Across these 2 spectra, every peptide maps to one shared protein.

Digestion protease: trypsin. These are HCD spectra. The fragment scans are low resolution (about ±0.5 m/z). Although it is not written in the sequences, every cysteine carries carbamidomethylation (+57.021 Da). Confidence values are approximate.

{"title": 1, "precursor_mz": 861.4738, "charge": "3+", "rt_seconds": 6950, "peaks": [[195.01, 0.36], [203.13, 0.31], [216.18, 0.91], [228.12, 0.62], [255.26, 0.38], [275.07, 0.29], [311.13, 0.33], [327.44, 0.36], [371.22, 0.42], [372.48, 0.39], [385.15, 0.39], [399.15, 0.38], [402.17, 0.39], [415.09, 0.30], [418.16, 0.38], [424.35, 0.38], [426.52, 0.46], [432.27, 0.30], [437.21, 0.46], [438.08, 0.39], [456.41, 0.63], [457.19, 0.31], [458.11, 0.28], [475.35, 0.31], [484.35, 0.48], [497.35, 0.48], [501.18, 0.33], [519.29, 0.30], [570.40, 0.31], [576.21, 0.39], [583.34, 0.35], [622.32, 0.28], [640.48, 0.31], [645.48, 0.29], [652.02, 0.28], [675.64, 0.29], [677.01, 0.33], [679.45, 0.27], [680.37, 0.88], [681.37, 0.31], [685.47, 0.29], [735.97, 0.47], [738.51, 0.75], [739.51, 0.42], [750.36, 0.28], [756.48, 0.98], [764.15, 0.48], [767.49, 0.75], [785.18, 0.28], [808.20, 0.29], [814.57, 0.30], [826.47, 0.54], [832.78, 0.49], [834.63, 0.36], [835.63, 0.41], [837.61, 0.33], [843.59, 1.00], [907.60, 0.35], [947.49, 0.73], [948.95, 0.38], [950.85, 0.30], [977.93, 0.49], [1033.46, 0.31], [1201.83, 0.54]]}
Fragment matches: 426.52 (y4), 497.35 (y5 +A), 837.61 (y8 +QIV), 950.85 (y9 +L), 1201.83 (y11 +HN), 814.57 (y15++), 977.93 (y19++), 832.78 (y24+++), 216.18 (b2 +SQ), 402.17 (b4 +GE), 501.18 (b5 +V), 808.20 (b16-H2O++)
Match: SQGEVQGGLVDIVVHNLQIVAPGPR
Reliability: confident

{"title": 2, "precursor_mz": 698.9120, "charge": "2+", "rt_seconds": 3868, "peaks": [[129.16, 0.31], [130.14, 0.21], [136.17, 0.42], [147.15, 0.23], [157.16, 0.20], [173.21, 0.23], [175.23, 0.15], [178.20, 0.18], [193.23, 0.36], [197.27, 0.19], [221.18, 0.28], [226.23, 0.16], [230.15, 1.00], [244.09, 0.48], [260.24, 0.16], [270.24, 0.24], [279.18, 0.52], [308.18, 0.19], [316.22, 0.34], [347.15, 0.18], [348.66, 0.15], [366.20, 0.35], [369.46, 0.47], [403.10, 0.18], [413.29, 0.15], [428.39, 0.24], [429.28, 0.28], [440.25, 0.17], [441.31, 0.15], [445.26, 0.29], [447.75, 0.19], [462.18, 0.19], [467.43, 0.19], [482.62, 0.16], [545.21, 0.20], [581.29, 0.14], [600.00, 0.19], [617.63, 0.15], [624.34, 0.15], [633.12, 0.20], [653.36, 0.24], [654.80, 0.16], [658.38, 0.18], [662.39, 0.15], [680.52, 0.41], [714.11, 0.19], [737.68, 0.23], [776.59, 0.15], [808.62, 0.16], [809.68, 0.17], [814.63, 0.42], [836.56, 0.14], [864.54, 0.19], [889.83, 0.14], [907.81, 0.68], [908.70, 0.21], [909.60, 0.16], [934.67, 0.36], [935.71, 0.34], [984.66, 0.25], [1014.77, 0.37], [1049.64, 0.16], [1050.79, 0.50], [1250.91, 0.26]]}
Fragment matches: 147.15 (y1 +K), 270.24 (b2 +RI), 737.68 (b6), 369.46 (b6++), 836.56 (b7 +V), 1050.79 (b9 +VD), 1250.91 (b11 +VT), 467.43 (a4), 808.62 (a7), 129.16 (a1 or y1-H2O)
Match: RIPQELVVDVTK
Reliability: confident

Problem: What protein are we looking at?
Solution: Large ribosomal subunit protein bL25 (rplY, Q9RX88).

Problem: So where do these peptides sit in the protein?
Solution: SQGEVQGGLVDIVVHNLQIVAPGPR (104-128), RIPQELVVDVTK (129-140).

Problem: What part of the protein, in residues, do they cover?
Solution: Out of 237 residues, 37; that is 16%.